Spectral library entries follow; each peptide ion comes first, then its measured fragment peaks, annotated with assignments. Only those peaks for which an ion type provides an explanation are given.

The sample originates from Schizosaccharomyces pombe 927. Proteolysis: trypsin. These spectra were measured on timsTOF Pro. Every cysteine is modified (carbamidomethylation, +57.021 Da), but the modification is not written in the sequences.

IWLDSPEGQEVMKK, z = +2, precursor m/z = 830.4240
272.18:308 "a2"
275.21:83 "y2"
300.17:344 "b2"
406.24:50 "y3"
413.26:37 "b3"
415.20:89 "WLD internal"
505.32:53 "y4"
541.22:77 "PEGQE internal"
615.30:76 "y11-H2O^2+"
624.29:102 "y11^2+"
640.30:199 "PEGQEV internal"
819.44:163 "y7"
821.92:66 "prec-NH3^2+"
1045.54:177 "y9"
1046.54:181 "y9 M+1"
1132.57:323 "y10"
1247.59:136 "y11"
1360.68:367 "y12"
1546.77:506 "y13"
1659.84:999 "prec"
Assignment confidence: 0.99